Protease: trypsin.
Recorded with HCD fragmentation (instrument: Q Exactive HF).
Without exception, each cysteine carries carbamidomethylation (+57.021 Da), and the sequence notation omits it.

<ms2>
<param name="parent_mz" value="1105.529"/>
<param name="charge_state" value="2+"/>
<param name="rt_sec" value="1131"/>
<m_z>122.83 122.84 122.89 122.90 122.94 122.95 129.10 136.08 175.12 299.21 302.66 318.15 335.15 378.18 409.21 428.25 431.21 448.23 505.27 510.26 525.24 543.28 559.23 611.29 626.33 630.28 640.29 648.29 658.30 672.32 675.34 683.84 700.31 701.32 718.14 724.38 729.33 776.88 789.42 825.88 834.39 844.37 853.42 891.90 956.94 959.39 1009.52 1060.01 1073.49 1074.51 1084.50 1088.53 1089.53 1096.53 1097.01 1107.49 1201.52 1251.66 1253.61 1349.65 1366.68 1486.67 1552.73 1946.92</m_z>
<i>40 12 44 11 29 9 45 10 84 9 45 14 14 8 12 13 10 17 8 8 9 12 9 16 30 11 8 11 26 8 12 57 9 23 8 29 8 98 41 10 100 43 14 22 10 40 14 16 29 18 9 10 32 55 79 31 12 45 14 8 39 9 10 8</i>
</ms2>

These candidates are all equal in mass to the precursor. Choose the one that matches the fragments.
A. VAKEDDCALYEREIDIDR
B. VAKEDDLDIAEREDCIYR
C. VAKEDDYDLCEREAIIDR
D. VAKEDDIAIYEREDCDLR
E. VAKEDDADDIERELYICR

E

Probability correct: 0.99
Annotation:
136.08	imm. Y
175.12	y(1)
299.21	b(3)
335.15	y(2)
428.25	b(4)
431.21	y(3)-NH3
448.23	y(3)
543.28	b(5)
611.29	y(4)
626.33	y(9) 2+
640.29	b(6)-H2O
658.30	b(6)
675.34	y(10)-NH3 2+
683.84	y(10) 2+
724.38	y(5)
729.33	b(7)
776.88	y(12) 2+
825.88	y(13)-NH3 2+
834.39	y(13) 2+
844.37	b(8)
853.42	y(6)
891.90	y(14) 2+
959.39	b(9)
1009.52	y(7)
1096.53	prec-H2O 2+
1097.01	prec-NH3 2+
1201.52	b(11)
1251.66	y(9)
1349.65	y(10)-NH3
1366.68	y(10)
1486.67	b(13)
1552.73	y(12)